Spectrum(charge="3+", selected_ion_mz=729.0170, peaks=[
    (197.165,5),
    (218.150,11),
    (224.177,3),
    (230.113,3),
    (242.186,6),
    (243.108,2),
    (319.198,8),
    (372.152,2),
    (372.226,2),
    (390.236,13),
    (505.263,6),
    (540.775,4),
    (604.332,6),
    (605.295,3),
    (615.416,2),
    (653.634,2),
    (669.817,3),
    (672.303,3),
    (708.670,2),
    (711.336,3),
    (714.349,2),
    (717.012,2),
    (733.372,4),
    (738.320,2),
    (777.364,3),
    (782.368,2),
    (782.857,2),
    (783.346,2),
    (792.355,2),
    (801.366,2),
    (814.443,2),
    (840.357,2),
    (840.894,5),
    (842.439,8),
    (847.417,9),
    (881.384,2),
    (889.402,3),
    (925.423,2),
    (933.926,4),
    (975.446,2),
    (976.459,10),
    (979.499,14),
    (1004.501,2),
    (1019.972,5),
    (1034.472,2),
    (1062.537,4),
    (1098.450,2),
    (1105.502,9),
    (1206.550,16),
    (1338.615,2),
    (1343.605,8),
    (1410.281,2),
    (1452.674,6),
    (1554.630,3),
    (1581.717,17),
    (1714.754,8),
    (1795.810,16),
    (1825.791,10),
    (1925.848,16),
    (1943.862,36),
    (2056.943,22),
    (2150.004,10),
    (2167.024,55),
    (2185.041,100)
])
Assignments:
- 218.150: y2
- 224.177: b2-H2O
- 230.113: internal TQ
- 242.186: b2
- 243.108: internal QN
- 319.198: y3
- 372.152: internal NQE
- 372.226: y4-H2O
- 390.236: y4
- 505.263: y5
- 540.775: b9 2+
- 604.332: y6
- 605.295: b10 2+
- 669.817: b11 2+
- 672.303: y12 2+
- 733.372: y7
- 814.443: a7
- 840.894: b14 2+
- 842.439: b7
- 847.417: y8
- 889.402: b15-H2O 2+
- 925.423: b16-NH3 2+
- 933.926: b16 2+
- 975.446: b17-H2O 2+
- 976.459: y9
- 979.499: b8
- 1019.972: b18 2+
- 1062.537: b9-H2O
- 1105.502: y10
- 1206.550: y11
- 1343.605: y12
- 1452.674: b12
- 1581.717: b13
- 1714.754: y15
- 1795.810: b15
- 1825.791: y16-NH3
- 1925.848: y17-H2O
- 1943.862: y17
- 2056.943: y18
- 2185.041: precursor
Sequence: KLTQNQEHTEENEVDATAK
Assignment confidence: 0.99
Calculated mass: 2184.0295 Da | Error: -0.1 ppm | Backbone bonds with an ion: 15 of 18 | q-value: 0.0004 | Neutral mass: 2184.029 Da | Order not fixed by the main ion series: T3-Q4, N5-E7

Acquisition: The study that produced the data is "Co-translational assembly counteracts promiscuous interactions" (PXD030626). Organism of origin: Saccharomyces cerevisiae. Strep-Tactin affinity pull-down eluates reduced (TCEP), alkylated (IAA), S-trap tryptic digestion, OASIS desalting; nano-LC C18 (50 cm) 90 min gradient, data-dependent HCD on Orbitrap Fusion Lumos. Recorded for this sample: material: affinity pull-down eluate. Peptides were generated by digestion with trypsin. The data come from Orbitrap Fusion Lumos. Where isotope peaks gave a fragment's charge, it was converted to its singly charged m/z.